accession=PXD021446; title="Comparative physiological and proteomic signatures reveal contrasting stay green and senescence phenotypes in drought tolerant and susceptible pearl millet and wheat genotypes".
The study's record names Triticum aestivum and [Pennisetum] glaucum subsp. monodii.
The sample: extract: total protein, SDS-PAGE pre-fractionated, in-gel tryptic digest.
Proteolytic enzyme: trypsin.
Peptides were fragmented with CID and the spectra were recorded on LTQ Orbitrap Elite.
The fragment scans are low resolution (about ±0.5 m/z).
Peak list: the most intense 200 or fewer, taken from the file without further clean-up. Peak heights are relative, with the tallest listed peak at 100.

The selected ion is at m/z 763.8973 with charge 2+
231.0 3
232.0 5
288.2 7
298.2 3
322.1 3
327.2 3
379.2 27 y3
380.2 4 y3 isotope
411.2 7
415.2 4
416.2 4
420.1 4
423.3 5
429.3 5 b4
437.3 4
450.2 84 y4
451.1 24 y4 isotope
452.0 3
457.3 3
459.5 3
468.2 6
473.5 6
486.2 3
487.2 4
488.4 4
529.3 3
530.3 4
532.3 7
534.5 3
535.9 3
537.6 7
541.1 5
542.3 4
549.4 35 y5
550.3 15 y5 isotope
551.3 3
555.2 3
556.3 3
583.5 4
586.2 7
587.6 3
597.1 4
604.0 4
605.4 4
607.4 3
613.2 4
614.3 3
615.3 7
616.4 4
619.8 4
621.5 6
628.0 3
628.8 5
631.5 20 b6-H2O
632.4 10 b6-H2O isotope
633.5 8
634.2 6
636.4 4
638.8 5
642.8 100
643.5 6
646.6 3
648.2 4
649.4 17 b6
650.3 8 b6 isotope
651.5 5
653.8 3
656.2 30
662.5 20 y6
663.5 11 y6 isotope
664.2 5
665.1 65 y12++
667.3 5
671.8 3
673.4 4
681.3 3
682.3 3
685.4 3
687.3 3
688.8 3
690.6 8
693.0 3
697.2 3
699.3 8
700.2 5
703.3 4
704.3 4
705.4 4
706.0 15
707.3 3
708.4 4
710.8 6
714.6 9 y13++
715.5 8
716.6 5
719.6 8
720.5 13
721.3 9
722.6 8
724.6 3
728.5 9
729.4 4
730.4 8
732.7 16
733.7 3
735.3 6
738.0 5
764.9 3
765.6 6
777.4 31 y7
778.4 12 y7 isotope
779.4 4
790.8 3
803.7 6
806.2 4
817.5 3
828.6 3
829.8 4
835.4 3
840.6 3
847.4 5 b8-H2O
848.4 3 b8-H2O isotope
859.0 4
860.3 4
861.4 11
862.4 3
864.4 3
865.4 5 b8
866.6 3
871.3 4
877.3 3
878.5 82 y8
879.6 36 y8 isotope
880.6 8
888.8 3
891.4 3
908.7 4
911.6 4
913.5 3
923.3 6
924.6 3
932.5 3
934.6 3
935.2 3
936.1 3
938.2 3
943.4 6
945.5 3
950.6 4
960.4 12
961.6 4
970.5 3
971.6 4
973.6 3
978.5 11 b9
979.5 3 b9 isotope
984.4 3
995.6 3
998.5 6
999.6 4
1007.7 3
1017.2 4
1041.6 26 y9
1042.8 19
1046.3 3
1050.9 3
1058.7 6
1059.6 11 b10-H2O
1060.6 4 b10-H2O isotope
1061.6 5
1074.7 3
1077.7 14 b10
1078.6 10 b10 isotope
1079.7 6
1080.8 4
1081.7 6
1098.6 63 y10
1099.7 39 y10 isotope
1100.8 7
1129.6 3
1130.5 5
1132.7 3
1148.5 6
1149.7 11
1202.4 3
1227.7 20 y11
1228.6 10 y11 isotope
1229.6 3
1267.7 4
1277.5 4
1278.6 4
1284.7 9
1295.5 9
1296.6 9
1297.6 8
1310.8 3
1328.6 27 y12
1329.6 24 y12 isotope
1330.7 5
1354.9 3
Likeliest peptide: VVTEGYTDLVAFGR - 0.99
Modifications: none; Elemental formula: C69H107N17O22; Calculated monoisotopic mass: 1525.7777 Da; Precursor error: +1.6 ppm; Share of listed intensity explained: 46%; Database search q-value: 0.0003